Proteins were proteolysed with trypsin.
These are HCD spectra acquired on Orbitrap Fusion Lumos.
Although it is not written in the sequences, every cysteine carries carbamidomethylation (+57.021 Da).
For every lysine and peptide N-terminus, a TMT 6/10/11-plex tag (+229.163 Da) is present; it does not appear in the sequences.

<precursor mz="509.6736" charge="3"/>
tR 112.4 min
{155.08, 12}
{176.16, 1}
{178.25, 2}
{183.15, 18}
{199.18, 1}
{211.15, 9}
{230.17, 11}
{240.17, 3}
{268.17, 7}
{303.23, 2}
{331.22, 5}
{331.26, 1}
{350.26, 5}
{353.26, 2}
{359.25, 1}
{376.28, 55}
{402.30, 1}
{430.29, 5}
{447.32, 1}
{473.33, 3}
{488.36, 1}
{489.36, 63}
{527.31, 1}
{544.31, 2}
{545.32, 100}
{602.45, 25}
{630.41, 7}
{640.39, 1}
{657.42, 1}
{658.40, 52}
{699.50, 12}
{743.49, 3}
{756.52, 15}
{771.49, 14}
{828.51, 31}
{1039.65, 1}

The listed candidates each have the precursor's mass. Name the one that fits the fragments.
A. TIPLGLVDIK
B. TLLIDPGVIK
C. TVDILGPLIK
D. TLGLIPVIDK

Answer: C
How many b and y ions match? 3 for A, 3 for B, 12 for C and 2 for D.

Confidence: secure
Ion assignments:
- y(1), 376.28
- y(2), 489.36
- y(3), 602.45
- y(4), 699.50
- y(4)^2+, 350.26
- y(5), 756.52
- b(1), 331.22
- b(2), 430.29
- b(3), 545.32
- b(4), 658.40
- b(5), 771.49
- b(6), 828.51
- y(1)-NH3, 359.25
- b(3)-H2O, 527.31
- b(4)-H2O, 640.39
- a(1), 303.23
- a(2), 402.30
- a(4), 630.41
- a(5), 743.49
- int GP, 155.08
- int PL-CO, 183.15
- int PL, 211.15
- int LGP, 268.17
- tag ion, 230.17